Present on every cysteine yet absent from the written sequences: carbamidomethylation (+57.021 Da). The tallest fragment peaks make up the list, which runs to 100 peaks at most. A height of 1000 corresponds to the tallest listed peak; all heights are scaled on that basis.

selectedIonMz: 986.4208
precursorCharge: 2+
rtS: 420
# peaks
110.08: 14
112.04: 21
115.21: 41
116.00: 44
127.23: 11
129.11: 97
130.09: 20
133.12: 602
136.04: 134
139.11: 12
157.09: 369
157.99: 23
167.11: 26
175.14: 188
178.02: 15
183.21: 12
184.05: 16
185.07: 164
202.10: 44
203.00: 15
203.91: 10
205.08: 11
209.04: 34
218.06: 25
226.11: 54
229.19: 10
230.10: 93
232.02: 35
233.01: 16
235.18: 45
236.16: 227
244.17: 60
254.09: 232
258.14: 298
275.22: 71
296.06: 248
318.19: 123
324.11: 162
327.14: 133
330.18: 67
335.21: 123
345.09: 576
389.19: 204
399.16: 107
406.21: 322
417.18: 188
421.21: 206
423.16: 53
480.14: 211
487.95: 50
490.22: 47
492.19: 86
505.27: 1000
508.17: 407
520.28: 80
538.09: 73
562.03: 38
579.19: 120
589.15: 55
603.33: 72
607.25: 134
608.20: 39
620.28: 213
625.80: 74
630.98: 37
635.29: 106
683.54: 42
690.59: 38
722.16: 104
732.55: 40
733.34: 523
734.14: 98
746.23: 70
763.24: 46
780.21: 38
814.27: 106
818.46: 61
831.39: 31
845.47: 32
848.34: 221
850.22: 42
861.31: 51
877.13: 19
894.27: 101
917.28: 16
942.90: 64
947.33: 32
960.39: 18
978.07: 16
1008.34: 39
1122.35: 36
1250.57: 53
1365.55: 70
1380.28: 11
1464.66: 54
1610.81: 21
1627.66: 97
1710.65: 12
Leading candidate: SPCYVDKNCDLDVACR, 99%
Monoisotopic mass: 1970.8285 Da
Precursor error: -0.7 ppm
Share of listed intensity explained: 59%
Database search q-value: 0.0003
Precursor neutral mass: 1970.827 Da
Marked peaks: [(136.04, "imm Y"), (157.09, "a2"), (167.11, "b2-H2O"), (175.14, "y1"), (185.07, "b2"), (318.19, "y2-NH3"), (327.14, "b3-H2O"), (335.21, "y2"), (345.09, "b3"), (389.19, "y3-NH3"), (406.21, "y3"), (480.14, "a4"), (490.22, "b4-H2O"), (505.27, "y4"), (508.17, "b4"), (579.19, "a5"), (589.15, "b5-H2O"), (603.33, "y5-NH3"), (607.25, "b5"), (608.20, "b5 iso1"), (620.28, "y5"), (625.80, "y10 2+"), (683.54, "y11 2+"), (722.16, "b6"), (733.34, "y6"), (814.27, "y13 2+"), (831.39, "y7-NH3"), (848.34, "y7"), (894.27, "y14 2+"), (942.90, "y15 2+"), (947.33, "b8-NH3"), (1008.34, "y8"), (1122.35, "y9"), (1250.57, "y10"), (1365.55, "y11"), (1464.66, "y12"), (1610.81, "y13-NH3"), (1627.66, "y13")]

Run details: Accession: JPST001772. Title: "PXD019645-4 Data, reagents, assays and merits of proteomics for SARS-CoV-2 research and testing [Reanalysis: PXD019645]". The proteins were cleaved with trypsin. MS used: Orbitrap Fusion Lumos. Expect fragment mass errors of up to 0.5 m/z.